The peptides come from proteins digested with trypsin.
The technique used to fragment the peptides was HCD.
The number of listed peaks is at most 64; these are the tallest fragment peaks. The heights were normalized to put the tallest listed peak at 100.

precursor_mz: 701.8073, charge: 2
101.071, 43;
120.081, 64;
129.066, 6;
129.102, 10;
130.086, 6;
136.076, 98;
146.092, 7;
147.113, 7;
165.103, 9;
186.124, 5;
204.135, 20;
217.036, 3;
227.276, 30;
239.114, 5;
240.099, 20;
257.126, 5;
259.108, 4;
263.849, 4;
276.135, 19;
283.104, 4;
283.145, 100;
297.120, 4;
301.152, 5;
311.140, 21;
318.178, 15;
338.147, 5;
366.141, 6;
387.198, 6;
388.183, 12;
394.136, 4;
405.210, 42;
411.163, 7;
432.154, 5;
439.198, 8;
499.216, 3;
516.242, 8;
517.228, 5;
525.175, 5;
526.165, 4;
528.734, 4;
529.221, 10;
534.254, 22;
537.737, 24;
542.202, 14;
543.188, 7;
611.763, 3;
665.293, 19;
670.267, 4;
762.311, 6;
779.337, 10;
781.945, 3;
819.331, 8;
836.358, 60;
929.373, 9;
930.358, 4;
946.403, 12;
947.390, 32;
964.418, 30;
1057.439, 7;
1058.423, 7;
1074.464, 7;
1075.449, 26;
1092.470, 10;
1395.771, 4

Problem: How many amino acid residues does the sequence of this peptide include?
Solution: It has 12 residues.

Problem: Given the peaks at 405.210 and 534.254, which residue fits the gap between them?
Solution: The peaks are 129.044 apart, matching glutamate (E) with residue mass 129.043.

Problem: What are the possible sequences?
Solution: YFQQGNMESNGK, near certain, 99%

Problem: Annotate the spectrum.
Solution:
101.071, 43 imm Q;
120.081, 64 imm F;
129.066, 6 n/a;
129.102, 10 y1-H2O;
130.086, 6 y1-NH3;
136.076, 98 imm Y;
146.092, 7 n/a;
147.113, 7 y1;
165.103, 9 n/a;
186.124, 5 y2-H2O;
204.135, 20 y2;
217.036, 3 n/a;
227.276, 30 n/a;
239.114, 5 n/a;
240.099, 20 n/a;
257.126, 5 QQ internal;
259.108, 4 n/a;
263.849, 4 n/a;
276.135, 19 FQ internal;
283.104, 4 n/a;
283.145, 100 a2;
297.120, 4 n/a;
301.152, 5 y3-NH3;
311.140, 21 b2;
318.178, 15 y3;
338.147, 5 n/a;
366.141, 6 n/a;
387.198, 6 y4-H2O;
388.183, 12 y4-NH3;
394.136, 4 n/a;
405.210, 42 y4;
411.163, 7 n/a;
432.154, 5 GNME internal;
439.198, 8 b3;
499.216, 3 n/a;
516.242, 8 y5-H2O;
517.228, 5 y5-NH3;
525.175, 5 n/a;
526.165, 4 n/a;
528.734, 4 n/a;
529.221, 10 n/a;
534.254, 22 y5;
537.737, 24 y10-H2O++;
542.202, 14 n/a;
543.188, 7 n/a;
611.763, 3 y11-NH3++;
665.293, 19 y6;
670.267, 4 n/a;
762.311, 6 y7-NH3;
779.337, 10 y7;
781.945, 3 n/a;
819.331, 8 y8-NH3;
836.358, 60 y8;
929.373, 9 n/a;
930.358, 4 n/a;
946.403, 12 y9-H2O;
947.390, 32 y9-NH3;
964.418, 30 y9;
1057.439, 7 n/a;
1058.423, 7 n/a;
1074.464, 7 y10-H2O;
1075.449, 26 y10-NH3;
1092.470, 10 y10;
1395.771, 4 n/a